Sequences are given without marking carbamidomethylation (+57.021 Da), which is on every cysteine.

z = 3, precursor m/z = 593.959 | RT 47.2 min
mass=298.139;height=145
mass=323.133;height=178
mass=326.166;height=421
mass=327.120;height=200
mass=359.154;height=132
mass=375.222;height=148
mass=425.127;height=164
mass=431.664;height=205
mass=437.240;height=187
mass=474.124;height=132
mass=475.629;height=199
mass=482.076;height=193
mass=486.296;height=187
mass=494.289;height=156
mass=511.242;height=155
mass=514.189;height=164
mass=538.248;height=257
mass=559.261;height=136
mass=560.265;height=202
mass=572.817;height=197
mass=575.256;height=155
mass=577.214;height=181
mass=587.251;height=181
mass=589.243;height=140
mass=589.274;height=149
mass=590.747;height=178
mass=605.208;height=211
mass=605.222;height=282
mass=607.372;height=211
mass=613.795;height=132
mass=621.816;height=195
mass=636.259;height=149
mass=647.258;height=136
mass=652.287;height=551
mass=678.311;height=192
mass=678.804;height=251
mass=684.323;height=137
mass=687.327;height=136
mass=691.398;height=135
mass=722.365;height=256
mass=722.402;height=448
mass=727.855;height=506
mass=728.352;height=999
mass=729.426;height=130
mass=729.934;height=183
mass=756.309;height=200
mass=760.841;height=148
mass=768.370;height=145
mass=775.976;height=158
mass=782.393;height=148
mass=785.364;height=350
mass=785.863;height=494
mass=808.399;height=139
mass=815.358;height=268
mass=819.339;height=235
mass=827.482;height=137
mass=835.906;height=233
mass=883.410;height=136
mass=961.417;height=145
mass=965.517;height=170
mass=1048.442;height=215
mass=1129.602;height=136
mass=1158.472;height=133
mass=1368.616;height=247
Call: PLDPDNYDKDLSFIK
Assignment confidence: 99%
Modified residues: none; Elemental formula: C81H122N18O27; Share of listed intensity explained: 38%; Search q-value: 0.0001; Observed mass: 1778.855 Da
Fragment matches:
| m/z | ion |
|---|---|
| 652.287 | b6 |
| 727.855 | y12^2+ |
| 785.863 | y13^2+ 13C |
| 722.402 | y6 |
| 326.166 | b3 |
| 785.364 | y13^2+ |
| 815.358 | b7 |
| 538.248 | b5 |
| 678.804 | b12-NH3^2+ |
| 607.372 | y5 |
| 621.816 | y10^2+ |
| 678.311 | b12-H2O^2+ |
| 587.251 | b10^2+ |
| 965.517 | y8 |
| 494.289 | y4 |
| 760.841 | b13^2+ |
| 808.399 | b14-H2O^2+ |
| 687.327 | b12^2+ |
| 359.154 | int DKD |

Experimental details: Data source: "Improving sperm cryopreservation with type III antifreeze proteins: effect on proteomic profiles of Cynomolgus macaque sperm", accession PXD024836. Sample details: organism: Macaca fascicularis; material: sperm. The proteins had been digested by trypsin. Instrument of acquisition: timsTOF Pro.